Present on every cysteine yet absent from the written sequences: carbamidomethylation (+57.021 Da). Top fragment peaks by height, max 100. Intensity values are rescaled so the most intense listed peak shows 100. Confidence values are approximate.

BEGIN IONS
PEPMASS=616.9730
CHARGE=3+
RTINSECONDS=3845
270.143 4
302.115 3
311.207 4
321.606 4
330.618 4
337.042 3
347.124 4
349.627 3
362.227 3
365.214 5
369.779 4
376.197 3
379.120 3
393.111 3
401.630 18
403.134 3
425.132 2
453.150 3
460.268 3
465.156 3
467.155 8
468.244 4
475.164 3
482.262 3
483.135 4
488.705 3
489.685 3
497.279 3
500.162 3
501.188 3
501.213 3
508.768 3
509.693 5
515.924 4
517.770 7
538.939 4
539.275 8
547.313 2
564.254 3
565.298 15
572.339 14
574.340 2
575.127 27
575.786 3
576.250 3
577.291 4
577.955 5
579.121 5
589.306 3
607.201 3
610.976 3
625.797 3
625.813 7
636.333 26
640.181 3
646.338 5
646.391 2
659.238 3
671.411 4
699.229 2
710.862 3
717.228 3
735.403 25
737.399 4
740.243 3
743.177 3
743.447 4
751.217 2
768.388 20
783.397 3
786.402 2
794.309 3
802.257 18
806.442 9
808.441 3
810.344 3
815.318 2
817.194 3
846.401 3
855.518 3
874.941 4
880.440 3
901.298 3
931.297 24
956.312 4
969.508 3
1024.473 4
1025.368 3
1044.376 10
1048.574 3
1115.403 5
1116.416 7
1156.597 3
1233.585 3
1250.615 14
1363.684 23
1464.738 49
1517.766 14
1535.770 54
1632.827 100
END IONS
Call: TDPATLTDEEINRFAR 0.90
Modified residues: none; Chemical formula: C78H125N23O29; Monoisotopic mass: 1847.9014 Da; Intensity explained: 41%; From protein: C-1-tetrahydrofolate synthase, cytoplasmic (MTHFD1, A4FUD0); Residues the ladder does not order: T1-D2, T7-D8, E9-R16
Matched peaks: 517.770 = y8 2+ | 1250.615 = y10 | 625.813 = y10 2+ | 1363.684 = y11 | 1464.738 = y12 | 1535.770 = y13 | 768.388 = y13 2+ | 1632.827 = y14 | 376.197 = y3-NH3 | 646.338 = y5-NH3 | 508.768 = y8-H2O 2+ | 1233.585 = y10-NH3 | 1517.766 = y13-H2O | 610.976 = p-H2O 3+ | 270.143 = int. PAT | 475.164 = int. TDEE

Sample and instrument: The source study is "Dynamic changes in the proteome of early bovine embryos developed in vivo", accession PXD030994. The sample derives from Bos taurus. Proteolysis: trypsin. Spectra from timsTOF Pro.